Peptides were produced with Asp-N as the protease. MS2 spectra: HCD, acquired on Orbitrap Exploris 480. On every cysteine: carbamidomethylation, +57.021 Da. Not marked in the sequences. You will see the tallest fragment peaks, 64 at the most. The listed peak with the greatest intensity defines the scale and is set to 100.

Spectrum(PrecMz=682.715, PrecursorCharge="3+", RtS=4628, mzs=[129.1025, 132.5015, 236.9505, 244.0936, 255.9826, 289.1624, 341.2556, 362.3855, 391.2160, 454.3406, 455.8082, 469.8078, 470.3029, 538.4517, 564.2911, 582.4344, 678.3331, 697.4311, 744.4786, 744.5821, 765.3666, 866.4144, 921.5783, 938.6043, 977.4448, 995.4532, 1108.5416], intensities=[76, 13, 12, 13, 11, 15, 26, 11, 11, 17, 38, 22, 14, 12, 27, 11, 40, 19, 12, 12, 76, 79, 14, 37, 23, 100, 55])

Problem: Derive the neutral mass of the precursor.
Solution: A neutral mass of 2045.123 Da follows from (m/z − 1.00728) × 3.

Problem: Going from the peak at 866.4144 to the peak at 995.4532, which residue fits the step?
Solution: The match is glutamate (E): gap 129.0388, residue mass 129.0426.

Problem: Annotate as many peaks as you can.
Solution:
y2 +NR 289.1624
y4 +FQ 564.2911
y5 +N 678.3331
y6 +S 765.3666
y7 +T 866.4144
y8 +E 995.4532
y9 +L 1108.5416
b3 +KIV 341.2556
b5 +KL 582.4344
b8 +NEL 938.6043
b8++ 469.8078
y8-H2O 977.4448
b8-NH3 921.5783
int. NE 244.0936
int. IVKL 454.3406

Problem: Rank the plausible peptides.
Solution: KIVKLNELLETSNFQNR [confident, 99%]

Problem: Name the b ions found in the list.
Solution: b3, b5 and b8.

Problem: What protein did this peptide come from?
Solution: Proteasome activator complex subunit 3 isoform X1 (LOC113498463, A0A7E5W0X8), residues 36 to 52.